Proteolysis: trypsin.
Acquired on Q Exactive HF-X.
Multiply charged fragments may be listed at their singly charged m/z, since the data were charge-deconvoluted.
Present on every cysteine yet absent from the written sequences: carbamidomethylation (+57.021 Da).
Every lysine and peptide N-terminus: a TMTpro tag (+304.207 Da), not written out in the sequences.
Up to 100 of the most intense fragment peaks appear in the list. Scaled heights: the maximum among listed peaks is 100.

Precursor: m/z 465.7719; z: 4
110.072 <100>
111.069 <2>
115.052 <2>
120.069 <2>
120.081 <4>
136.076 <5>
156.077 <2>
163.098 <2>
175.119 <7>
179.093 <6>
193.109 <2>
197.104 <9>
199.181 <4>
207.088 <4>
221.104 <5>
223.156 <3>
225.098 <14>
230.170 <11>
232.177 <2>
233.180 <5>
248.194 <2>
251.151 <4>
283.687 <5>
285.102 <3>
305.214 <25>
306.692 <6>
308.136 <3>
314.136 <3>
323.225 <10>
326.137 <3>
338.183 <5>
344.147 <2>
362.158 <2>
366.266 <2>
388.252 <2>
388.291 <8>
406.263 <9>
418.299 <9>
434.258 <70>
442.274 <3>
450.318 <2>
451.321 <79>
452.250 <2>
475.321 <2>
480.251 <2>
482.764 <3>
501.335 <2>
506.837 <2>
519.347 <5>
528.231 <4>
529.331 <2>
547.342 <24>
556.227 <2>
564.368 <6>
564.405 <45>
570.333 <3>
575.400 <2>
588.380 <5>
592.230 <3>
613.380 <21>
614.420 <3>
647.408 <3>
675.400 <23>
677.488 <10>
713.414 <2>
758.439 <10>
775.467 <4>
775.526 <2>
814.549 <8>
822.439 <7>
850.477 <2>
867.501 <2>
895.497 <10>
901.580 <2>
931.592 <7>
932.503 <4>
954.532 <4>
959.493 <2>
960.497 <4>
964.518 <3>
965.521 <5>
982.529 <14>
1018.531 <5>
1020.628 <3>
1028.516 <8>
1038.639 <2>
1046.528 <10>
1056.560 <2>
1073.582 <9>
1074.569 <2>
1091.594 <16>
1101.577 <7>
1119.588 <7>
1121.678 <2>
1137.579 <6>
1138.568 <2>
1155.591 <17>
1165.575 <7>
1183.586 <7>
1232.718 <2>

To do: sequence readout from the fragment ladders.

With a charge of 4+, the precursor at m/z 465.7719 amounts to 1859.058 Da as a neutral molecule.

y ions in order from the C-terminus, measured from water plus a proton (19.018):
y1 451.321: +432.303 = K(+304.21)
y2 564.405: +113.084 = L/I
y3 677.488: +113.083 = L/I
y4 814.549: +137.061 = H
y5 901.580: +87.031 = S
y6 1038.639: +137.059 = H
From the last y ion to the intact peptide (MH+): 821.43 = a gap of unknown composition

b ladder (N-terminus first), start = proton (1.007):
b1 434.258: +433.251 = E with the terminal +304.21
b2 547.342: +113.084 = L/I
b3 675.400: +128.058 = Q
b4 822.439: +147.039 = M(+15.99)
b5 959.493: +137.054 = H
b6 1046.528: +87.035 = S
b7 1183.586: +137.058 = H
Final b -> MH+ less water: 658.47 = a gap of unknown composition

The matched peptide reads ELQM(ox)HSHLLK and has a calculated mass of 1859.058 Da. Caveat: nothing in these steps tells L from I.

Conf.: 99%
Assigned peaks: 110.07 [immonium H], 451.32 [y(1)+], 434.26 [b(1)+], 564.41 [y(2)+], 305.21 [intact tag], 547.34 [b(2)+], 675.40 [b(3)+], 1155.59 [a(7)+], 225.10 [int(HS)], 982.53 [b(6)-CH4SO+], 758.44 [b(4)-CH4SO+], 677.49 [y(3)+], 1046.53 [b(6)+], 895.50 [b(5)-CH4SO+], 406.26 [a(1)+], 197.10 [int(HS-CO)], 1028.52 [b(6)-H2O+], 814.55 [y(4)+], 822.44 [b(4)+], 1165.58 [b(7)-H2O+], 1119.59 [b(7)-CH4SO+], 1183.59 [b(7)+], 338.18 [int(SHL)], 1018.53 [a(6)+], 519.35 [a(2)+], 207.09 [int(HS-H2O)], 251.15 [int(HL)], 223.16 [int(HL-CO)], 285.10 [int(M(ox)H)], 647.41 [a(3)+], 1020.63 [y(6)-H2O+], 901.58 [y(5)+], 480.25 [b(5)++], 1121.68 [y(7)-CH4SO+], 1038.64 [y(6)+], 529.33 [b(2)-H2O+], 959.49 [b(5)+], 362.16 [int(HSH)], 344.15 [int(HSH-H2O)]